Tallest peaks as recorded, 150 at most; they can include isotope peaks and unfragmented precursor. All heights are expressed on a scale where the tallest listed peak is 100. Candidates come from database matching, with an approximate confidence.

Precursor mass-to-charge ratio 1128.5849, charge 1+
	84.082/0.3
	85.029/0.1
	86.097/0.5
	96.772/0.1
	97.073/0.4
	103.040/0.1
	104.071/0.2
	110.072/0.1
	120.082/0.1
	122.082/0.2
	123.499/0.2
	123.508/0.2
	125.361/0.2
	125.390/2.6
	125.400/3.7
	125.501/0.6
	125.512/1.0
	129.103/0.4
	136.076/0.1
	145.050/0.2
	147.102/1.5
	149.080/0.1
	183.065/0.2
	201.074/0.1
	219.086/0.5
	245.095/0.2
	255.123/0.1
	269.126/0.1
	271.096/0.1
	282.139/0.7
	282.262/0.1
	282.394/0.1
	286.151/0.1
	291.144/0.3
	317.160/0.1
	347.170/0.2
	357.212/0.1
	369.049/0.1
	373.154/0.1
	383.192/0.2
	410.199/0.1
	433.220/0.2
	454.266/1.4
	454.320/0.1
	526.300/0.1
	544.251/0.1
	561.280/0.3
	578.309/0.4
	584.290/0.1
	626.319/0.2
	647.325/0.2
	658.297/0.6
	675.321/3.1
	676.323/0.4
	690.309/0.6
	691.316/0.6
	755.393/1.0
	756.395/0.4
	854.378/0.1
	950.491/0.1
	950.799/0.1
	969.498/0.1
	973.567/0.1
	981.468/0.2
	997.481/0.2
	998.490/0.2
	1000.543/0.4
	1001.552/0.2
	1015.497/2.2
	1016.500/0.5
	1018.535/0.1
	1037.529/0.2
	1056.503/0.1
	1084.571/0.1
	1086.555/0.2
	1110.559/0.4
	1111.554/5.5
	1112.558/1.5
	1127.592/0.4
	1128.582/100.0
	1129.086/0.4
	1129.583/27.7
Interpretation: REFQNPPQL
Confidence in the match: very strong, 99%
Calculated monoisotopic mass: 1127.5724 Da | Mass error: +4.7 ppm | Bonds covered: 6 of 8 | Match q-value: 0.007 | Measured neutral mass: 1127.578 Da
Fragment annotation:
ion	m/z
y_3	357.212
y_4	454.266
b_2	286.151
b_3	433.220
b_4	561.280
b_5	675.321
b_8	997.481
b_4-NH3	544.251
b_5-NH3	658.297
a_5	647.325
prec-H2O	1110.559
prec-NH3	1111.554
prec	1128.582
imm. L/I	86.097
imm. F	120.082
b_5 M+1	676.323
b_8 M+1	998.490
prec-NH3 M+1	1112.558
prec M+1	1129.583

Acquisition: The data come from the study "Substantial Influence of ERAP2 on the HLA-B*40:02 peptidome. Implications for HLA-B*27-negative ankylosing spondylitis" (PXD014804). Origin (species): Homo sapiens. Note that the peptides were measured with no protease digestion. Acquisition: HCD on Q Exactive.